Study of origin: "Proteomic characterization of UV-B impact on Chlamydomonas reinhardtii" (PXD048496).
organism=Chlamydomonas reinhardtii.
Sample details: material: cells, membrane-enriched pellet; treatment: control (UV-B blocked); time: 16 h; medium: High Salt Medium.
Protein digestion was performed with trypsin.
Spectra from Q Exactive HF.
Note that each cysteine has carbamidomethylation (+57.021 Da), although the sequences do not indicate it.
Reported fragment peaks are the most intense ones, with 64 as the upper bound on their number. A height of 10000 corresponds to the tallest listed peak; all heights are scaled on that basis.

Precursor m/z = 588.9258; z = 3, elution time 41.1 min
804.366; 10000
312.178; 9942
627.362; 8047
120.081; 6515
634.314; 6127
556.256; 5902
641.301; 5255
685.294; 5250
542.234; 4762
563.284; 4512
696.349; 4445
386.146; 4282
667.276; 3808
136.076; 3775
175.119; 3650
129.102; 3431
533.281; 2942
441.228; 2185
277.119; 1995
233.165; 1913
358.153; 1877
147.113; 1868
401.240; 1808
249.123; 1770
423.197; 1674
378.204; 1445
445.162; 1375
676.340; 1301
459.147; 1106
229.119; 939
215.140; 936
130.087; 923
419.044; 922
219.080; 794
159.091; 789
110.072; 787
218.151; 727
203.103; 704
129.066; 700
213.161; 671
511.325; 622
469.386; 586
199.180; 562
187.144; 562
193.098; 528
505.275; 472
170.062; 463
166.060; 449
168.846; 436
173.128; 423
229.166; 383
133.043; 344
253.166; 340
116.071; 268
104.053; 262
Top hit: (+27.99)-HGYIGEFEYVDDHR - 90%
Mass error: +0.9 ppm; Cleavages seen: 9 of 13; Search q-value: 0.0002; From protein: Uncharacterized protein (CHLRE_05g234637v5, A8JE07); Taxon: Chlamydomonas reinhardtii; Measured neutral mass: 1763.756 Da
Peaks accounted for: 110.072 immonium H | 120.081 immonium F | 136.076 immonium Y | 166.060 b1 | 175.119 y1 | 249.123 int. EF-CO | 277.119 int. EF | 312.178 y2 | 358.153 a3 | 386.146 b3 | 542.234 y4 | 556.256 b5 | 641.301 y5 | 667.276 b6-H2O | 685.294 b6 | 804.366 y6